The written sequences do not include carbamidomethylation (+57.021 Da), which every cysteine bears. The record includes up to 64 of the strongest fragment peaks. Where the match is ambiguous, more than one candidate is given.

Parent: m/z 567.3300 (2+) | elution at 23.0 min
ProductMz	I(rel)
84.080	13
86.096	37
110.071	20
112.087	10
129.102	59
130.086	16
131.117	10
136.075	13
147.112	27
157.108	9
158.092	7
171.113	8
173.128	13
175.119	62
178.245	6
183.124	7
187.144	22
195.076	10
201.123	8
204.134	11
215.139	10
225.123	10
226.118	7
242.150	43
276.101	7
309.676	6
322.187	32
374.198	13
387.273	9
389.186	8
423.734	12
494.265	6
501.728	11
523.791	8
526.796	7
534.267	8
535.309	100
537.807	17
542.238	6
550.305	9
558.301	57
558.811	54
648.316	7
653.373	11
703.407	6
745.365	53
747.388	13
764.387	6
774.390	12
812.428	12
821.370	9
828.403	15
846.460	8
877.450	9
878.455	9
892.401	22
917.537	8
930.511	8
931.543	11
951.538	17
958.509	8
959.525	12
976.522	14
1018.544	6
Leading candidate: [Delta:H(2)C(2)]-RGQLHEVIR
Certainty: doubtful
Neutral mass: 1132.645 Da
Labelled peaks: 175.12 [y1], 387.27 [y3], 653.37 [y5], 951.54 [y8], 183.12 [b1], 309.68 [b5 2+], 747.39 [b6], 374.20 [b6 2+], 846.46 [b7], 423.73 [b7 2+], 157.11 [y1-H2O], 158.09 [y1-NH3], 558.81 [p-NH3 2+], 86.10 [imm L/I], 110.07 [imm H], 112.09 [imm R-NH3]

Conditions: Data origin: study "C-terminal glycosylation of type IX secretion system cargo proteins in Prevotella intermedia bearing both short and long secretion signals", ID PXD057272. Species: Prevotella intermedia ATCC 25611 = DSM 20706. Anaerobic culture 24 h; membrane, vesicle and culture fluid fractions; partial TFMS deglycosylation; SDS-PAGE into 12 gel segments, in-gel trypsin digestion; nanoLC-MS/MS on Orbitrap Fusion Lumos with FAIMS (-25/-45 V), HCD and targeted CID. The peptides come from proteins digested with trypsin. MS instrument: Orbitrap Fusion Lumos.